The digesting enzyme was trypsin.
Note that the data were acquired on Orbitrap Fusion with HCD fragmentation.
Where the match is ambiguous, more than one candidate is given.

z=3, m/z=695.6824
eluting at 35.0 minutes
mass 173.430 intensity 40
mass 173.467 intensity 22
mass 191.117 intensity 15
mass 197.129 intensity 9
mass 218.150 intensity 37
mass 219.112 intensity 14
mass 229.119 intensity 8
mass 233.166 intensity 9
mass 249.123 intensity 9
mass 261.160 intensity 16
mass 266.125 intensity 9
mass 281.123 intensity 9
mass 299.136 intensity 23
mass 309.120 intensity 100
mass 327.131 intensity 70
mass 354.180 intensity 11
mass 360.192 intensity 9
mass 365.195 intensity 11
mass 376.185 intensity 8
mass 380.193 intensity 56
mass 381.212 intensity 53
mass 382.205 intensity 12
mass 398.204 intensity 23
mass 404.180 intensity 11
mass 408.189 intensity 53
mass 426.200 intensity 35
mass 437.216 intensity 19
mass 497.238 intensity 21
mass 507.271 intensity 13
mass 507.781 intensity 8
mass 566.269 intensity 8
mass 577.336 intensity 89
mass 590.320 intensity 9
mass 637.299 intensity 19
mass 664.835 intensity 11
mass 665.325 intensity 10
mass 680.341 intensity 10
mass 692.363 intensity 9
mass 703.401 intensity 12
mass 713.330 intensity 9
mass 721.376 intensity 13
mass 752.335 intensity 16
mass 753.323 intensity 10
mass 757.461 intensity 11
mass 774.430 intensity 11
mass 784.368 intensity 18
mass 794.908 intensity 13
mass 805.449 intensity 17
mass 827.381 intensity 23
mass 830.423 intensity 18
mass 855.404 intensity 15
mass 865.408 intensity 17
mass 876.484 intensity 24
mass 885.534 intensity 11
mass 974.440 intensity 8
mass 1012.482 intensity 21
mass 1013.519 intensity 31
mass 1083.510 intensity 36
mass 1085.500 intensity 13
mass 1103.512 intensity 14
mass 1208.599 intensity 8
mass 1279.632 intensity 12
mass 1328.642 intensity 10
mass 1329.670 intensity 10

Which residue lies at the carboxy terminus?
Lysine, K.

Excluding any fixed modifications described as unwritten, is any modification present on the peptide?
Yes, as follows: cyclisation to pyroglutamate on the N-terminus.

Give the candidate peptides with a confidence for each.
1) (-17.03)-QGGTVAFIDAEHALDPVYAK (confidence 0.99)

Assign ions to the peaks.
191.117 AF-CO internal, 197.129 PV internal, 218.150 y2, 219.112 AF internal, 229.119 ID internal, 233.166 FI-CO internal, 261.160 FI internal, 299.136 a4, 309.120 b4-H2O, 327.131 b4, 360.192 PVY internal, 376.185 FID internal, 381.212 y3, 398.204 a5, 408.189 b5-H2O, 426.200 b5, 437.216 HALD internal, 497.238 b6, 507.271 y9^2+, 577.336 y5, 664.835 y12^2+, 692.363 y6, 721.376 y13^2+, 794.908 y14^2+, 805.449 y7, 830.423 y15^2+, 876.484 y8, 1328.642 y12

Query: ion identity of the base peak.
You are looking at b4-H2O at m/z 309.120, which corresponds to the first 4 residues (QGGT), charge 1+ after loss of water.

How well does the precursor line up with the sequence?
The theoretical m/z is 695.6811, which gives an error of +1.9 ppm.